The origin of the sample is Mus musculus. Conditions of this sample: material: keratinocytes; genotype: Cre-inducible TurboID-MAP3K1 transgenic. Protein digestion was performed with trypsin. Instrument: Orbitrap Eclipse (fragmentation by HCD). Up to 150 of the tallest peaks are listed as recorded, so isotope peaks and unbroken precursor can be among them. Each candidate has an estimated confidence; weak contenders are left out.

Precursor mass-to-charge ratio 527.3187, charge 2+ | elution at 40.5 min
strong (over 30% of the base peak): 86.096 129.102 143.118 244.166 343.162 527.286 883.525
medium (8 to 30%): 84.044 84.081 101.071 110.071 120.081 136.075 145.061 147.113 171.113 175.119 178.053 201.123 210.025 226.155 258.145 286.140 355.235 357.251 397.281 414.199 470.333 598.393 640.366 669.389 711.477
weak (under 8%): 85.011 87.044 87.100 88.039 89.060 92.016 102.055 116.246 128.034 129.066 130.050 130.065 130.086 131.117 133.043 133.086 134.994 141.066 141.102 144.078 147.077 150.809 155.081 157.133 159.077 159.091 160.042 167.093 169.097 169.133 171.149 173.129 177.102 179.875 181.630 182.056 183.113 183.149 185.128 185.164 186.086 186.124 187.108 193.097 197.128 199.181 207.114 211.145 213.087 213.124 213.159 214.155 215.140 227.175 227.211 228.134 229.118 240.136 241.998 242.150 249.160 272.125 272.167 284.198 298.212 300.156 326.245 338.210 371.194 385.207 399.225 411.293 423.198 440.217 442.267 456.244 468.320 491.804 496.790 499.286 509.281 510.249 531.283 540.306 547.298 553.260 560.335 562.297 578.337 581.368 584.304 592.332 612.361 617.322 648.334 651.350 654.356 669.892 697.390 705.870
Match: AVD[Carbamidomethyl]LQILPK (confidence 90%)
Intensity explained: 64% | Protein's organism: Mus musculus
Fragment ions: 84.044 [Imm-Q-NH3] | 84.081 [Imm-K-NH3] | 86.096 [Imm-L/I] | 87.100 [Imm-L/I iso1] | 101.071 [Imm-Q] | 129.102 [y1-H2O] | 130.086 [y1-NH3] | 143.118 [a2] | 147.113 [y1] | 171.113 [b2] | 183.149 [internal-LP-CO] | 199.181 [internal-IL-CO] | 211.145 [internal-LP] | 214.155 [internal-LQ-CO] | 226.155 [y2-H2O] | 227.175 [internal-IL] | 242.150 [internal-LQ] | 244.166 [y2] | 258.145 [internal-D[Carbamidomethyl]L-CO] | 272.125 [internal-VD[Carbamidomethyl]] | 286.140 [internal-D[Carbamidomethyl]L] | 343.162 [b3] | 355.235 [internal-LQI] | 357.251 [y3] | 385.207 [internal-VD[Carbamidomethyl]L] | 414.199 [internal-D[Carbamidomethyl]LQ] | 442.267 [y7++] | 456.244 [b4] | 468.320 [internal-LQIL] | 470.333 [y4] | 491.804 [y8++] | 527.286 [internal-D[Carbamidomethyl]LQI] | 581.368 [y5-NH3] | 584.304 [b5] | 598.393 [y5] | 669.389 [a6] | 697.390 [b6] | 711.477 [y6] | 883.525 [y7]